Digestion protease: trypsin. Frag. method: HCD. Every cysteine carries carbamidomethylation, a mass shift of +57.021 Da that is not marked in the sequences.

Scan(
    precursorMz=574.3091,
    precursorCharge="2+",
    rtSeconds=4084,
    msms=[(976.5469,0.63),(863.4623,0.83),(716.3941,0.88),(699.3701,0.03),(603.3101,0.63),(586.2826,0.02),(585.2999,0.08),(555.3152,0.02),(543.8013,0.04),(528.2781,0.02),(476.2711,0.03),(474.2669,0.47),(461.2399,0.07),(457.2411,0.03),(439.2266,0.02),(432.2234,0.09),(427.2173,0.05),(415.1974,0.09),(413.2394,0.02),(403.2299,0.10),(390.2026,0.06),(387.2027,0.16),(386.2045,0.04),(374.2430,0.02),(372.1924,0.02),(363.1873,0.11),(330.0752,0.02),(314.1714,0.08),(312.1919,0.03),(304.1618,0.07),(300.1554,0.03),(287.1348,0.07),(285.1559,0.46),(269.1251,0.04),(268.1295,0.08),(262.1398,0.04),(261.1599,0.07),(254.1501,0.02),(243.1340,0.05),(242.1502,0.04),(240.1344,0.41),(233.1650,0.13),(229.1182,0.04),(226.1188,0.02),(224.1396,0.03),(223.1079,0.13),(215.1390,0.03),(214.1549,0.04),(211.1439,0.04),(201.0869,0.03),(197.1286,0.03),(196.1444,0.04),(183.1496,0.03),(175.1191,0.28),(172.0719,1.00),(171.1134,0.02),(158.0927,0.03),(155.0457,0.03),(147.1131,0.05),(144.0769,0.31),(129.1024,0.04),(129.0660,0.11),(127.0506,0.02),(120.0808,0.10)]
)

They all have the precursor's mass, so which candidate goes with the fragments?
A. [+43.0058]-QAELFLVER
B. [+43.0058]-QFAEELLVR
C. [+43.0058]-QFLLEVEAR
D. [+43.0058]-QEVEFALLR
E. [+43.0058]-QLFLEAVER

E, [+43.0058]-QLFLEAVER. A count of matched b and y ions gives 5 for A, 3 for B, 7 for C, 3 for D and 11 for E.

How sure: 99%
What each peak is: 172.0719 b1; 716.3941 y6; 863.4623 y7; 976.5469 y8; 603.3101 y5; 474.2669 y4; 285.1559 b2; 144.0769 a1; 175.1191 y1; 233.1650 int(LF-28); 120.0808 immonium F; 403.2299 y3; 432.2234 b3; 415.1974 b3-17; 585.2999 y5-18; 314.1714 int(LEA); 268.1295 b2-17; 304.1618 y2; 287.1348 y2-17; 261.1599 int(LF); 461.2399 int(FLEA); 390.2026 int(FLE); 243.1340 int(LE); 386.2045 y3-17; 229.1182 int(VE); 457.2411 y4-17; 215.1390 int(LE-28); 699.3701 y6-17; 201.0869 int(EA); 300.1554 int(EAV); 158.0927 y1-17; 171.1134 int(AV); 372.1924 int(FLE-18); 413.2394 int(LEAV); 586.2826 y5-17; 528.2781 b4-17; 374.2430 int(LFL)